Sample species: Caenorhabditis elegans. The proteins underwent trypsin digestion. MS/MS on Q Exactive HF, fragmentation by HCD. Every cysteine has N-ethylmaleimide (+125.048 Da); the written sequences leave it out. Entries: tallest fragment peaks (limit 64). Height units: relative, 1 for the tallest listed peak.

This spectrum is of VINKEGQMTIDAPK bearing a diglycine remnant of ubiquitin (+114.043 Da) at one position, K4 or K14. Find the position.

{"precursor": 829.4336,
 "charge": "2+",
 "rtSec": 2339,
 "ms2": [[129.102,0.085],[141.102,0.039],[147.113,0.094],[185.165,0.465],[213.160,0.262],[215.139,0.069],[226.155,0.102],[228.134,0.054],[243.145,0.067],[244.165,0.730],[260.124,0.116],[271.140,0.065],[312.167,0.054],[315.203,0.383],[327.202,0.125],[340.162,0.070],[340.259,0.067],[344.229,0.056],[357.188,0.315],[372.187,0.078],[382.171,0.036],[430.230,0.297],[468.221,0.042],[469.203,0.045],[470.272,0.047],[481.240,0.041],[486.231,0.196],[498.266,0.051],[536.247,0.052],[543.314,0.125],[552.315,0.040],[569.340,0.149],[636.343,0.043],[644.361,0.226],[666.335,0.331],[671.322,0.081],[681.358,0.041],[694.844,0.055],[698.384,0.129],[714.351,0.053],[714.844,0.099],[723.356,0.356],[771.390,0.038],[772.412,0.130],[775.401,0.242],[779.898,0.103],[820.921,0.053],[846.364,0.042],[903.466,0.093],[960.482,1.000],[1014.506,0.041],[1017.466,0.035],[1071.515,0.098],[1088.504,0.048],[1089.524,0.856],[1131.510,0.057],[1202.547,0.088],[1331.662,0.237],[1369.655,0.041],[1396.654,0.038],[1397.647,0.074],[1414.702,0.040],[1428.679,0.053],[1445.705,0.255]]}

Looking at y2 at 244.165, y9 at 960.482 and y10 at 1089.524, the match is with K4, not with K14. With the modification at K4, the peptide reads VINK[GG]EGQMTIDAPK.

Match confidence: 99%
Matched peaks:
129.10  y1-H2O
147.11  y1
185.17  a2
213.16  b2
215.14  internal-TI
226.16  y2-H2O
228.13  internal-IN
244.17  y2
315.20  y3
327.20  b3
357.19  internal-NK[GG]
372.19  internal-K[GG]E
430.23  y4
468.22  internal-NK[GG]E-H2O
470.27  internal-INK[GG]
486.23  internal-NK[GG]E
543.31  y5
552.32  b4-NH3
569.34  b4
644.36  y6
666.34  y11 2+
681.36  b5-NH3
698.38  b5
714.35  y12-H2O 2+
714.84  y12-NH3 2+
723.36  y12 2+
771.39  y13-NH3 2+
775.40  y7
779.90  y13 2+
820.92  prec-NH3 2+
903.47  y8
960.48  y9
1014.51  b8
1071.52  y10-H2O
1089.52  y10
1331.66  y11
1414.70  b12
1428.68  y12-NH3
1445.71  y12